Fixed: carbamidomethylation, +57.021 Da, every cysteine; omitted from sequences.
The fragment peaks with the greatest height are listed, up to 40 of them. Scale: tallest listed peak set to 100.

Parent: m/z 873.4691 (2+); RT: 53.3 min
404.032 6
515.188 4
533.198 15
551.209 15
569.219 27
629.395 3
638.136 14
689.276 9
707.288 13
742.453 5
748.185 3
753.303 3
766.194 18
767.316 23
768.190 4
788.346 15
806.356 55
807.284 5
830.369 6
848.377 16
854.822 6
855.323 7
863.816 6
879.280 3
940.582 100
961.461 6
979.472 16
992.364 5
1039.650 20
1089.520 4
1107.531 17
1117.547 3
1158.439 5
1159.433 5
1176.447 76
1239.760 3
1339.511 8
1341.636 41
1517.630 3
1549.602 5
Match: DDFESLVPTLNGIVVK, 90%
PTMs: none
Formula: C79H128N18O26
Calculated monoisotopic mass: 1744.9247 Da
Precursor error: -0.6 ppm
Matched intensity: 37%
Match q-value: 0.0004
From protein: Carbamoyl phosphate synthase small chain (carA, P63729)
Location: 68-83
Organism: Staphylococcus aureus
Measured neutral mass: 1744.924 Da
Order not fixed by the main ion series: D1-E4, S5-L6, P8-L10, N11-K16
Interpreted peaks:
629.395: y6
689.276: b6-H2O
707.288: b6
788.346: b7-H2O
806.356: b7
940.582: y9
1039.650: y10
1117.547: b10
1239.760: y12

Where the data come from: Biological source: Staphylococcus aureus. Recorded for this sample: strain: USA300 JE2; material: cells; medium: tryptic soy agar with 100 mM MgCl2; time: 24 h growth; extract: streptavidin enrichment of probe-labelled proteins. Enzyme: trypsin. Tandem mass spectra were obtained on LTQ Orbitrap by means of CID fragmentation.